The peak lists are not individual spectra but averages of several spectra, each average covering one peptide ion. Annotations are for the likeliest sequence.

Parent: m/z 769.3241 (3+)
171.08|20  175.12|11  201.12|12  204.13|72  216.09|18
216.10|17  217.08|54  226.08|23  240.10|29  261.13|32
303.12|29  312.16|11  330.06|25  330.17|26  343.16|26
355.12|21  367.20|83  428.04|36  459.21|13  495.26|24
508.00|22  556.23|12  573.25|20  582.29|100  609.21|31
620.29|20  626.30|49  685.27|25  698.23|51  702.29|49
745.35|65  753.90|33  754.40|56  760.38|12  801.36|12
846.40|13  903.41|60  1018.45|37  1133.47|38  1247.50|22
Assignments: 204.13 [y2], 367.20 [y3], 495.26 [y4], 582.29 [y5], 745.35 [y6], 846.40 [y7], 903.41 [y8], 1018.45 [y9], 1133.47 [y10], 217.08 [b2], 330.17 [b3], 459.21 [b4], 573.25 [b5], 702.29 [b6], 801.36 [b7], 312.16 [b3-H2O], 556.23 [b5-NH3], 685.27 [b6-NH3], 216.10 [int SQ], 343.16 [int NEV]
Best hit: TDIENEVEQN[Deamidated]DDGTYSQYGK (confidence 0.95)
Mods: deamidation on N10; Calculated mass: 2304.9506 Da; Matched intensity: 58%; Bonds covered: 15 of 19; Residues whose order the peaks leave open: T1-D2, E8-N10, G19-K20

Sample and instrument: Species: Escherichia coli. The method of fragmentation was HCD.